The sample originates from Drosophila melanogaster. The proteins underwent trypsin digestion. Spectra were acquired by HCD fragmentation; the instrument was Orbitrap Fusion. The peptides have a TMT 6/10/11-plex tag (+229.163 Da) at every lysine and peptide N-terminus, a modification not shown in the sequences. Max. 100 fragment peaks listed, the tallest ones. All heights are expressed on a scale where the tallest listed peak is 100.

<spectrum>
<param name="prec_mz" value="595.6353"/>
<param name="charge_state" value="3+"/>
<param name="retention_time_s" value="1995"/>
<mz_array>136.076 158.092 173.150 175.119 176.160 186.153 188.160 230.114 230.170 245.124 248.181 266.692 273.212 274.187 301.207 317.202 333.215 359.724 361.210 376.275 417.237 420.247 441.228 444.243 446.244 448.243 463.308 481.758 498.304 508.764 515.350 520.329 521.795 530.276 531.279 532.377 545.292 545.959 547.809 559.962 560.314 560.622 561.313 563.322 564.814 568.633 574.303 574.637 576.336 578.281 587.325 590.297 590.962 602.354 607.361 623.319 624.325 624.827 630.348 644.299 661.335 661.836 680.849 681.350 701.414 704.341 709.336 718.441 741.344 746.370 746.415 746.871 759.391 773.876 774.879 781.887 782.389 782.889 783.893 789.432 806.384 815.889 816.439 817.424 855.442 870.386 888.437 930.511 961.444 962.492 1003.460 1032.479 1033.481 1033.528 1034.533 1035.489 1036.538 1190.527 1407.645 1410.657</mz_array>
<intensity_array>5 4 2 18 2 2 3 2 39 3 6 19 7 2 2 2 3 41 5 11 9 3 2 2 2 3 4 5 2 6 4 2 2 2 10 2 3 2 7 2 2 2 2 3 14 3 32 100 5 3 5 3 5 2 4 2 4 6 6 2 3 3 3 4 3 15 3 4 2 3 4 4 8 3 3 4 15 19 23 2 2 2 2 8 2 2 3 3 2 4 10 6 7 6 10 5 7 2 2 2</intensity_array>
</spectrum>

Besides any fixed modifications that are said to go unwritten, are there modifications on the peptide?
Yes, the peptide carries oxidation on M3.

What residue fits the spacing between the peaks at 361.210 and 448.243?
Observed 87.033, residue mass 87.032, matched to serine (S).

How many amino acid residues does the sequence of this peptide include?
Length: 11 residues.

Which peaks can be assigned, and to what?
y_1 +R: 175.119
y_2 +K: 532.377
y_2^2: 266.692
y_4 +GE: 718.441
y_4^2: 359.724
y_5^2 +D: 417.237
y_6^2 +E: 481.758
b_1 +M: 361.210
b_2 +S: 448.243
y_1-NH3: 158.092
y_2-NH3: 515.350
y_4-NH3: 701.414
y_5-NH3: 816.439
y_10-NH3^2: 704.341
b_3-CH4SO: 531.279
b_4-CH4SO: 630.348
b_5-CH4SO: 759.391
b_6-CH4SO: 888.437
b_7-CH4SO: 1003.460
a_1: 333.215
a_2: 420.247
precursor-CH4SO^3: 574.303
intact tag: 230.170

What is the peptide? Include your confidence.
MSM[Oxidation]VEEDGEKR (98%)